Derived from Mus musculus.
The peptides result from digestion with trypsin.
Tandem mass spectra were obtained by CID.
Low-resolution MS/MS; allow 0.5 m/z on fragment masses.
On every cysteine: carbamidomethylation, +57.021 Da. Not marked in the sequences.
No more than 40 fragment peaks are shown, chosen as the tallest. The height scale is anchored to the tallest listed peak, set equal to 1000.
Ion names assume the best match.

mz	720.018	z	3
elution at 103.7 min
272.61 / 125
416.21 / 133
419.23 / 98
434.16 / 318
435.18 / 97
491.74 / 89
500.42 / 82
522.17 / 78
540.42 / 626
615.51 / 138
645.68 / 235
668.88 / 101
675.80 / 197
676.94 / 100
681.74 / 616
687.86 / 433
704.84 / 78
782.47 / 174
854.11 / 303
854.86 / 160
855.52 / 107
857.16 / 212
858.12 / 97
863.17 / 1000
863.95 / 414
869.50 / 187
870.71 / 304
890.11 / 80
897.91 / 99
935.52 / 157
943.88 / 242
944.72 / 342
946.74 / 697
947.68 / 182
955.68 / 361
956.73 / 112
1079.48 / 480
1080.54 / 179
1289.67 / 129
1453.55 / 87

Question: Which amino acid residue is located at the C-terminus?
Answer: R = arginine.

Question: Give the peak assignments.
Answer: 419.23 is y3, 615.51 is y5, 782.47 is y6, 869.50 is y7, 668.88 is y12^2, 863.17 is y16^2, 955.68 is y19^2, 434.16 is b5, 935.52 is b10, 540.42 is b12^2, 1289.67 is b14, 645.68 is b14^2, 870.71 is b18^2, 500.42 is y4-H2O, 854.11 is y16-H2O^2, 416.21 is b5-H2O, 491.74 is y8^2 or y9-H3PO4^2, 943.88 is b19^2 or b20-H3PO4^2, 1079.48 is y9 or b12, 687.86 is p-H3PO4^3, 435.18 is b5 M+1

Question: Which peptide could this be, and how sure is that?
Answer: TFGGAPGFSLGSPLSS[Phospho]PVFPR (95%)

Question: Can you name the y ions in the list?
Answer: y3, y5, y6, y7, y12, y16 and y19.